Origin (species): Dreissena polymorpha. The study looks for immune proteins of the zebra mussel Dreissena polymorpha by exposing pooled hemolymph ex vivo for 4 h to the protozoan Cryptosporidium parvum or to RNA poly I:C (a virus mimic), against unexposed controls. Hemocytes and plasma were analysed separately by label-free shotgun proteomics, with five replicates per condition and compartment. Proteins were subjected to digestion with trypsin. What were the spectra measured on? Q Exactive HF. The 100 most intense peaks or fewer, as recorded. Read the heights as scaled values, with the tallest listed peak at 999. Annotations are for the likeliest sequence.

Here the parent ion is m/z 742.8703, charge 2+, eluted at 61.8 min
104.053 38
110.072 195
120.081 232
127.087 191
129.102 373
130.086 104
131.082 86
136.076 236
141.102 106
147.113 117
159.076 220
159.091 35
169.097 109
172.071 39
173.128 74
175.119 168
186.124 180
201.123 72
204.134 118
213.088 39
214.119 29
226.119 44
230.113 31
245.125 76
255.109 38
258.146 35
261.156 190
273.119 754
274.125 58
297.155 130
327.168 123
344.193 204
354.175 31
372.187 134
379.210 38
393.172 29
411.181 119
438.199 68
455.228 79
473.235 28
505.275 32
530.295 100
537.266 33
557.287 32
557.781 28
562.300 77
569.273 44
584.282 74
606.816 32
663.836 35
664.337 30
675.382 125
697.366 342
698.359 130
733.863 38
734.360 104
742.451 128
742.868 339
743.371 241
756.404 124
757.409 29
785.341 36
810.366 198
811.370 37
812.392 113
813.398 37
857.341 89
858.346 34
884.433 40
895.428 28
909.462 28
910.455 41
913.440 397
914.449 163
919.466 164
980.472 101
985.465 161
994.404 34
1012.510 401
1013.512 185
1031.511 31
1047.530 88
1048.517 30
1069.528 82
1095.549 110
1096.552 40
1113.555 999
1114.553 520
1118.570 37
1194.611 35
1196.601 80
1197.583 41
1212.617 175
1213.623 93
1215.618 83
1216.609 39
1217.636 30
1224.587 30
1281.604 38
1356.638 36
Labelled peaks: 147.113 (y1 +K) | 204.134 (y2 +G) | 261.156 (y3 +G) | 505.275 (y5 +PF) | 562.300 (y6 +G) | 675.382 (y7 +L) | 812.392 (y8 +D(na)) | 913.440 (y9 +T) | 1012.510 (y10 +V) | 1113.555 (y11 +T) | 1212.617 (y12 +V) | 606.816 (y12(2+)) | 663.836 (y13(2+) +N) | 159.076 (b2 +TG) | 273.119 (b3 +N) | 372.187 (b4 +V) | 473.235 (b5 +T) | 810.366 (b8 +VTD(na)) | 980.472 (b10 +LG) | 1224.587 (b12 +PF) | 1281.604 (b13 +G) | 129.102 (y1-H2O) | 130.086 (y1-NH3) | 186.124 (y2-H2O) | 895.428 (y9-H2O) | 1095.549 (y11-H2O) | 1194.611 (y12-H2O) | 255.109 (b3-H2O) | 354.175 (b4-H2O) | 455.228 (b5-H2O) | 131.082 (a2) | 245.125 (a3) | 344.193 (a4) | 733.863 (p-H2O(2+)) | 734.360 (p-NH3(2+)) | 742.868 (p(2+)) | 172.071 (int GN) | 173.128 (int VT-CO) | 201.123 (int VT) | 214.119 (int NV) | 120.081 (immonium F) | 274.125 (b3 M+1) | 664.337 (y13(2+) M+1) | 743.371 (p(2+) M+1) | 811.370 (b8 M+1) | 813.398 (y8 M+1) | 914.449 (y9 M+1) | 1013.512 (y10 M+1) | 1096.552 (y11-H2O M+1) | 1114.553 (y11 M+1) | 1213.623 (y12 M+1)
Best hit: TGNVTVTDLGPFGGK plus a sodium ion in place of a proton (+21.982 Da), site not determined
Confidence: probable
Neutral mass: 1483.726 Da